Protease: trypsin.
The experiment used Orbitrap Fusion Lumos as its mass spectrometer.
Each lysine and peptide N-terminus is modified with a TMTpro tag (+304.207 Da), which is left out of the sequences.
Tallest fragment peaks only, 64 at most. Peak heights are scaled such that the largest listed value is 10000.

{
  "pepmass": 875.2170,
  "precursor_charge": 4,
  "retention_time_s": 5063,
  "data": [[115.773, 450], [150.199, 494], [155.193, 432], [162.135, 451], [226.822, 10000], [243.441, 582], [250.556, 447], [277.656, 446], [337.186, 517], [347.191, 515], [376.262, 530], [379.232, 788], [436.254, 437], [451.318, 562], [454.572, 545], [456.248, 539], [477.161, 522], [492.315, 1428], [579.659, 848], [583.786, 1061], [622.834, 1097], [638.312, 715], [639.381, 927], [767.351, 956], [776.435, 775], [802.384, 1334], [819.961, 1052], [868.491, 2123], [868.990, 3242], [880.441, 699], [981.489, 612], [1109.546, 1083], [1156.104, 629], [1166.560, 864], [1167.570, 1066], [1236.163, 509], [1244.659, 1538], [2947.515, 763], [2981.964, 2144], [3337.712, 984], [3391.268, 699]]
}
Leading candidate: EGM(+15.99)ELTQGPVTGELPPALLPIEEHGMK
Chance of being right: 90%
Not ruled out: n/a
Monoisotopic mass: 3496.8443 Da
Mass error: -1.5 ppm
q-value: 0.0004
Neutral mass: 3496.839 Da
Order taken from the database: E1-M3, P9-L14, P16-L19, P20-E23, G25-M26
Peak labels: 451.318: y1 +K, 639.381: y3 +GM, 776.435: y4 +H, 1244.659: y8, 622.834: y8^2, 819.961: y12^2, 868.491: y13^2 +P, 638.312: b3 +EGM(+15.99), 767.351: b4 +E, 880.441: b5 +L, 981.489: b6 +T, 1109.546: b7 +Q, 1166.560: b8 +G, 379.232: int. LPPA, 492.315: int. PPALL, 868.990: y13^2 isotope, 1167.570: b8 isotope